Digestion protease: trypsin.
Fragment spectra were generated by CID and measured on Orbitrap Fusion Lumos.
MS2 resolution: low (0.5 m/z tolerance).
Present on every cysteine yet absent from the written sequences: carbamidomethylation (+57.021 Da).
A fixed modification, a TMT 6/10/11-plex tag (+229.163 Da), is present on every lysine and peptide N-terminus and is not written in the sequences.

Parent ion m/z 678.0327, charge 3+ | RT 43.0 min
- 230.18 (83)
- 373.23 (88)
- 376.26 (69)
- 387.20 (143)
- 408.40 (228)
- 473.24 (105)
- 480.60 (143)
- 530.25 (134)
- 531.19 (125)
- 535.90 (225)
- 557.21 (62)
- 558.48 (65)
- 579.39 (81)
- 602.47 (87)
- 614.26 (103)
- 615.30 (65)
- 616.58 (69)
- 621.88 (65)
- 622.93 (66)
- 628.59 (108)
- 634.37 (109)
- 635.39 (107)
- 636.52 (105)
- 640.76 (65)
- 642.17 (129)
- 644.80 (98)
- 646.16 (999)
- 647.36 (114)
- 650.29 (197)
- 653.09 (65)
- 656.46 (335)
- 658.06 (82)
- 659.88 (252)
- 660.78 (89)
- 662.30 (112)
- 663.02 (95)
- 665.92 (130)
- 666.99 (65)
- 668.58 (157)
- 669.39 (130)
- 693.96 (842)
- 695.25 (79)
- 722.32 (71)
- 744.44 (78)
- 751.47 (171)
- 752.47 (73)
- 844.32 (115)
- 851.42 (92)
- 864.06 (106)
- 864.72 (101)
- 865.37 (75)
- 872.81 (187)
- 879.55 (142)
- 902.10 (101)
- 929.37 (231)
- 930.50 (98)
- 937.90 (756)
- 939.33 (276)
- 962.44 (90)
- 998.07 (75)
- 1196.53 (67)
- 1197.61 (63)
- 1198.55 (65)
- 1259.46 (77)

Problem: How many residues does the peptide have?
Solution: Length: 16 residues.

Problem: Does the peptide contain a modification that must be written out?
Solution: No reportable modification.

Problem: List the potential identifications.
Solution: GKEPAESGGDGPFGLR
Match probability: 99%

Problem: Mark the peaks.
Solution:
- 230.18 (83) ?
- 373.23 (88) ?
- 376.26 (69) ?
- 387.20 (143) b3++
- 408.40 (228) ?
- 473.24 (105) ?
- 480.60 (143) ?
- 530.25 (134) ?
- 531.19 (125) ?
- 535.90 (225) b6++
- 557.21 (62) ?
- 558.48 (65) ?
- 579.39 (81) b7++
- 602.47 (87) ?
- 614.26 (103) ?
- 615.30 (65) ?
- 616.58 (69) a2
- 621.88 (65) ?
- 622.93 (66) ?
- 628.59 (108) ?
- 634.37 (109) ?
- 635.39 (107) ?
- 636.52 (105) ?
- 640.76 (65) ?
- 642.17 (129) ?
- 644.80 (98) ?
- 646.16 (999) y6
- 647.36 (114) ?
- 650.29 (197) ?
- 653.09 (65) ?
- 656.46 (335) ?
- 658.06 (82) ?
- 659.88 (252) ?
- 660.78 (89) ?
- 662.30 (112) ?
- 663.02 (95) ?
- 665.92 (130) ?
- 666.99 (65) ?
- 668.58 (157) ?
- 669.39 (130) ?
- 693.96 (842) b10++
- 695.25 (79) y14++
- 722.32 (71) b11++
- 744.44 (78) y7-NH3
- 751.47 (171) ?
- 752.47 (73) ?
- 844.32 (115) b13++
- 851.42 (92) ?
- 864.06 (106) b14-H2O++
- 864.72 (101) ?
- 865.37 (75) ?
- 872.81 (187) b14++
- 879.55 (142) ?
- 902.10 (101) ?
- 929.37 (231) b15++
- 930.50 (98) ?
- 937.90 (756) ?
- 939.33 (276) ?
- 962.44 (90) y10
- 998.07 (75) ?
- 1196.53 (67) ?
- 1197.61 (63) ?
- 1198.55 (65) ?
- 1259.46 (77) y13

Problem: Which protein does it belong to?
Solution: T-box transcription factor 2 (TBX2, A0A4X1ST68), residues 405 to 420 (other genes whose proteins hold it: 3).

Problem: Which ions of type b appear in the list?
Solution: b3, b6, b7, b10, b11, b13, b14 and b15.

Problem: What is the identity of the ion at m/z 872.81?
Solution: You are looking at b14++ at m/z 872.81, which corresponds to the first 14 residues (GKEPAESGGDGPFG), charge 2+.

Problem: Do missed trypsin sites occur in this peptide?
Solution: Missed sites: 1, after K2.